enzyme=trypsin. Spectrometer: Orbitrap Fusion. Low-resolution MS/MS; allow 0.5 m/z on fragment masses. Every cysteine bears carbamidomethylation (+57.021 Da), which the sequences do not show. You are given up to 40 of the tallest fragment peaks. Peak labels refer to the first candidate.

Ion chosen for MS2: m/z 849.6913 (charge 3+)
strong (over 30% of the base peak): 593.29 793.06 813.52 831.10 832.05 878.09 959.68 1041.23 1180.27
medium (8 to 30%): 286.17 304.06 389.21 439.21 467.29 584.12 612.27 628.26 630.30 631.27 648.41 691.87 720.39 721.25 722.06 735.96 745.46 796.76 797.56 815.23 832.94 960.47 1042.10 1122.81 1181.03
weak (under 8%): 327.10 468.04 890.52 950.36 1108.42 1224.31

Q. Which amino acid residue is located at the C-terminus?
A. Lysine, written K.

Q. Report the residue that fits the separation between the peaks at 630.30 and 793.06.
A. The peaks are 162.76 apart, matching tyrosine (Y) with residue mass 163.06.

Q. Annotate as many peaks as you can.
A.
286.17,b3-H2O+
304.06,b3+
439.21,a4+
467.29,b4+
612.27,b5-H2O+
628.26,y5+
630.30,b5+
631.27,b5+ isotope
648.41,y10++
691.87,y11++
720.39,y12++
793.06,b6+
813.52,y14++
878.09,y15++
890.52,y7+
950.36,y16-H2O++
959.68,y16++
1041.23,y17++
1108.42,b9+
1122.81,y18++
1180.27,y19++

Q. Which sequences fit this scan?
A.
* TSDYYYEDAGSNQYYVTQHDK [99%]